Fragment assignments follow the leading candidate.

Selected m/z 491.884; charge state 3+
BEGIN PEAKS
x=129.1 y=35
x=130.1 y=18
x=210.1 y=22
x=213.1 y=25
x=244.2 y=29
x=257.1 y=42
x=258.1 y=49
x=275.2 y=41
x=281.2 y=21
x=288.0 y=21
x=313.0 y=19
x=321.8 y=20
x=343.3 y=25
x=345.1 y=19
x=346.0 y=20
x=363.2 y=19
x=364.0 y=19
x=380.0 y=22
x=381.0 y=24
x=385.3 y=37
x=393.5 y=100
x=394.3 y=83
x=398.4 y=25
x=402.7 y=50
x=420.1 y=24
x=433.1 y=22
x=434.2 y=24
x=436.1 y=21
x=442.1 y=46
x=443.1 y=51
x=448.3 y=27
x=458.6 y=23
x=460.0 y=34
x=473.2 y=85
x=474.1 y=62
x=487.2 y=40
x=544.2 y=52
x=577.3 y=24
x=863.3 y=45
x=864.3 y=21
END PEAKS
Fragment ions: 275.2 y(2) +QK, 487.2 y(4) +PD, 544.2 y(5) +G, 381.0 b(3) +ENH, 129.1 y(1)-H2O, 257.1 y(2)-H2O, 258.1 y(2)-NH3, 363.2 b(3)-H2O, 577.3 b(5)-H2O, 244.2 y(4)^2 or b(2)
Suggested sequence: ENHLTAS(+79.97)PGPDQK
Chance of being right: 85%
Alternatives: ENHLT(+79.97)ASPGPDQK 10%
Modified residues: phosphorylation on S7 | Elemental formula: C58H93N18O25P | Matched intensity: 26% | Cleavages seen: 4 of 12 | Stretches of unproven order: E1-H3, L4-P8, P10-D11, Q12-K13

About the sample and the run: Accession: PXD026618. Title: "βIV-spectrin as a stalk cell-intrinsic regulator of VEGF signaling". Species sampled: Mus musculus. Recorded for this sample: material: endothelial cells; extract: phosphopeptide enrichment, Fe-NTA. Acquisition instrument: Orbitrap Fusion Lumos. Fragments were measured at unit resolution, so match them within 0.5 m/z.